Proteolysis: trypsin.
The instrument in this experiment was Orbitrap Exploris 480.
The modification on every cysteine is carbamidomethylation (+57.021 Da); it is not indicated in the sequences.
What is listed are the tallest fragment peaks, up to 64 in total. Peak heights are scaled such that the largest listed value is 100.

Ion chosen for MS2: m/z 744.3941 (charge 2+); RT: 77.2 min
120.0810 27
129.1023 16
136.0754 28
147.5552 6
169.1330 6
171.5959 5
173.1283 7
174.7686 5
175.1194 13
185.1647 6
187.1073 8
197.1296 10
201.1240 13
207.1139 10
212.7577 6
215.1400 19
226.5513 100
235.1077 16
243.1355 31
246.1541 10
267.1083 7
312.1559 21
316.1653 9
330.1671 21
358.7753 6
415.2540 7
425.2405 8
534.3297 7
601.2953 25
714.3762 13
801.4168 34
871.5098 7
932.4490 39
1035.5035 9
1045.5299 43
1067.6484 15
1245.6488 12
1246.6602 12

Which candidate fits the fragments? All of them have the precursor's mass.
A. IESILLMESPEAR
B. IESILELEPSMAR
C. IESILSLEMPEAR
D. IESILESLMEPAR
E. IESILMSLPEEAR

E, that is, IESILMSLPEEAR.

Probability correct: 99%
Peak identities: 1045.5299: y_9+ | 932.4490: y_8+ | 801.4168: y_7+ | 243.1355: b_2+ | 601.2953: y_5+ | 330.1671: b_3+ | 312.1559: b_3-H2O+ | 215.1400: a_2+ | 175.1194: y_1+ | 714.3762: y_6+ | 201.1240: internal SI | 1246.6602: y_11+ isotope | 1245.6488: y_11+ | 246.1541: y_2+ | 425.2405: b_4-H2O+ | 173.1283: internal SI-CO